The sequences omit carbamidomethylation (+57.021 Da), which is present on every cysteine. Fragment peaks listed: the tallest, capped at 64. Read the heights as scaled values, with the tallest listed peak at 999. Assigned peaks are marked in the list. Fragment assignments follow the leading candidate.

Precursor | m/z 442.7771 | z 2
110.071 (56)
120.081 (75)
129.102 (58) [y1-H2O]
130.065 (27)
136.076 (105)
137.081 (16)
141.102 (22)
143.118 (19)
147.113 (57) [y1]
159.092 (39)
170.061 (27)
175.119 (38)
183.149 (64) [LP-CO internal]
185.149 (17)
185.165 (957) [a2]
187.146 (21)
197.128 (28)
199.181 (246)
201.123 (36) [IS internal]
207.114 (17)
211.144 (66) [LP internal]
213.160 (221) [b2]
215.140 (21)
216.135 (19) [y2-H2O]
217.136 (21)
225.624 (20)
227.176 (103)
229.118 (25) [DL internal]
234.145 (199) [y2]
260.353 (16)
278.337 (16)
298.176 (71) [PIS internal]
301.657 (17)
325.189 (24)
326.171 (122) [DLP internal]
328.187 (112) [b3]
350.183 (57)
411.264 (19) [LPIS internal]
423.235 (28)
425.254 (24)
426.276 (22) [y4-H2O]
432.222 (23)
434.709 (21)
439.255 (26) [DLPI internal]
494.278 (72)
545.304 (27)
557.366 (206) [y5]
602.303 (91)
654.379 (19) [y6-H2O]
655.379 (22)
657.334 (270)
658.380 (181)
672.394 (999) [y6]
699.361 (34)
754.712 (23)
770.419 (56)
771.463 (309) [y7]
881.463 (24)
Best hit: LVDLPISK
Reliability: firm
Share of listed intensity explained: 65%
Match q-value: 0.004
Residues the ladder does not order: L4-I6

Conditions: The sample originates from Mus musculus. Sample details: material: primary myoblasts; genotype: floxed control (Tnf flox); time: 2 days differentiation; extract: cytoplasmic protein fraction. Proteolysis was carried out with trypsin. The measurements used Orbitrap Exploris 480 as the mass spectrometer and HCD for fragmentation.